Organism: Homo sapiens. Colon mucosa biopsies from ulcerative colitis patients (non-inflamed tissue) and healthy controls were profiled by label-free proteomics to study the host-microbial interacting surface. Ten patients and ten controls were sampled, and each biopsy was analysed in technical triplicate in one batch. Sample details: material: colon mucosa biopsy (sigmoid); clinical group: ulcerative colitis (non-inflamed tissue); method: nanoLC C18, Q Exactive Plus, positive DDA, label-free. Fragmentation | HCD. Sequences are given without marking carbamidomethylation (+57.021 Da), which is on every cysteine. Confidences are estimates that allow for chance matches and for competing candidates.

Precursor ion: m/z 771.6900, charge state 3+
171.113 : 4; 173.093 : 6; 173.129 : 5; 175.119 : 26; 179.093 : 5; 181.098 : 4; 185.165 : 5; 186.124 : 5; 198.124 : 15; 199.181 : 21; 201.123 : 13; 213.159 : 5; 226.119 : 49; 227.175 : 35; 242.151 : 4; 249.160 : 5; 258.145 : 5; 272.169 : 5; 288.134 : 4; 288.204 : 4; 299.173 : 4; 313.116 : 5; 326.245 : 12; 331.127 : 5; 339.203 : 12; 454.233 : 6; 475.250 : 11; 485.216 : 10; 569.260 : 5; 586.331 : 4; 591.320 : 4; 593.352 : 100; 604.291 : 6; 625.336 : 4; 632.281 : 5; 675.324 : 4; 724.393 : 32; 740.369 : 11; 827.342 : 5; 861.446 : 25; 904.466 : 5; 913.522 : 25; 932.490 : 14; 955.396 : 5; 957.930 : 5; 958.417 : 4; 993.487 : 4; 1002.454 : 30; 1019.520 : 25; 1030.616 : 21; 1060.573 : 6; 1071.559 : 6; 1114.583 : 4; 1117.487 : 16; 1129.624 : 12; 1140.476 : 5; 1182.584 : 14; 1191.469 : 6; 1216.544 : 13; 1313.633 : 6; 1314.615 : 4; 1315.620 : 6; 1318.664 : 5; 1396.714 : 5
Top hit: TAPQLDDEEMYSAHMPAHLR picked at isotope +1 [0.90]
Share of listed intensity explained: 38% | Bond coverage: 11 of 19 | Species: Homo sapiens | Precursor neutral mass: 2312.048 Da (M+1 peak) | Stretches of unproven order: T1-A2, P3-Q4, L5-E9, P16-H18
Fragment annotation:
- b2, 173.09
- y1, 175.12
- a3, 242.15
- y2, 288.20
- internal-PQL, 339.20
- internal-PQLD, 454.23
- internal-PQLDD, 569.26
- y5, 593.35
- y6, 724.39
- y7, 861.45
- y8, 932.49
- y16 2+, 957.93
- y9, 1019.52
- y10, 1182.58
- y11, 1313.63